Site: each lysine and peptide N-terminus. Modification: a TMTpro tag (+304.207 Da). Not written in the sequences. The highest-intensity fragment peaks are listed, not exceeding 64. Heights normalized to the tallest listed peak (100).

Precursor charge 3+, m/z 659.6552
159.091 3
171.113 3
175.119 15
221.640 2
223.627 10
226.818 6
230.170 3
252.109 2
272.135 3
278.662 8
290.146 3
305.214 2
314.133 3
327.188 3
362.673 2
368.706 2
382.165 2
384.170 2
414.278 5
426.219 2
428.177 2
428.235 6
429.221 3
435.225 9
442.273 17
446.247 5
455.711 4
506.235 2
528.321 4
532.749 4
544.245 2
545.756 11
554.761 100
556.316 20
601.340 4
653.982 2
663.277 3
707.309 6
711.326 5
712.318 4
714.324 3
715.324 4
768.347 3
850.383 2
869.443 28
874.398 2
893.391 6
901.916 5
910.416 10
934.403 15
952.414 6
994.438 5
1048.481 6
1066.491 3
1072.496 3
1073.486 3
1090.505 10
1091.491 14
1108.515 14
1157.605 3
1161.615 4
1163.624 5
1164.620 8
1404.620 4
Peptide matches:
- HNPTDPTWYDRDR (prob. 99%)
Calculated monoisotopic mass: 1975.9461 Da | Precursor error: -1.2 ppm | Share of listed intensity explained: 79% | Bonds covered: 10 of 12 | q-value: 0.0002 | Neutral mass: 1975.944 Da | Order not shown by the fragments: T4-D5, Y9-D10
Annotated peaks: 554.761 [y8^2] | 869.443 [b5] | 556.316 [b2] | 442.273 [b1] | 175.119 [y1] | 1108.515 [y8] | 1091.491 [y8-NH3] | 545.756 [y8-H2O^2] | 1090.505 [y8-H2O] | 910.416 [y6] | 223.627 [y3^2] | 435.225 [b5^2] | 278.662 [b2^2] | 893.391 [y6-NH3] | 428.235 [y3-H2O] | 707.309 [y5-NH3] | 901.916 [b12^2] | 414.278 [a1] | 711.326 [y11^2] | 994.438 [y7-NH3] | 446.247 [y3] | 455.711 [y6^2] | 528.321 [a2] | 1404.620 [y11-NH3] | 768.347 [y12^2] | 314.133 [internal-PTD] | 290.146 [y2] | 272.135 [y2-H2O] | 327.188 [b3^2] | 429.221 [y3-NH3] | 663.277 [internal-PTWYD] | 159.091 [Imm-W] | 506.235 [y7^2] | 653.982 [prec-NH3^3] | 305.214 [cleaved tag] | 428.177 [internal-NPTD] | 221.640 [b1^2] | 426.219 [b5-H2O^2] | 544.245 [y4-NH3] | 368.706 [b4-H2O^2] | 362.673 [y5^2]

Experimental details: The sample was digested using trypsin. These spectra were measured on Orbitrap Fusion Lumos.